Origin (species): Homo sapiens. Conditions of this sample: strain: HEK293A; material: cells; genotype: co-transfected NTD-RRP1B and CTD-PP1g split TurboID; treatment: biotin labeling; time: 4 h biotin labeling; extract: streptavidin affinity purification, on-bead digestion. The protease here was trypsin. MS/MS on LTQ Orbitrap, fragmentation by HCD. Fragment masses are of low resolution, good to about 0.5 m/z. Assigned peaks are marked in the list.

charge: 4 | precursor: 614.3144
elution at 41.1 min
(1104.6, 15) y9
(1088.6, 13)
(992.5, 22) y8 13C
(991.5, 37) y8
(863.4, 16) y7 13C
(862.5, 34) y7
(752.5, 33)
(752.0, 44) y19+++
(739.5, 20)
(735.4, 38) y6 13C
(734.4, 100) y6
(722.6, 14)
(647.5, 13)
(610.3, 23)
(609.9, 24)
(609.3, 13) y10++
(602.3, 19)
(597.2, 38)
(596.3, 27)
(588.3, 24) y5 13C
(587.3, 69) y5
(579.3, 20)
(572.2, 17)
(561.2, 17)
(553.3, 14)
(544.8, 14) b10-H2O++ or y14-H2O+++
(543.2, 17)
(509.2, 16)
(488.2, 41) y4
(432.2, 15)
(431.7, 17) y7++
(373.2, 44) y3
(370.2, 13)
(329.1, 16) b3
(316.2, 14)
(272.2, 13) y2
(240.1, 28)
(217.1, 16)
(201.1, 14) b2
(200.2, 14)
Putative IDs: {"EAKKSFNDDAMLIEKFVDTPR": "confident"}
Mods: none; Monoisotopic mass: 2453.2261 Da; Precursor mass error: +1.0 ppm; Matched intensity: 57%; Bonds covered: 11 of 20; Protein's organism: Homo sapiens; Measured neutral mass: 2453.228 Da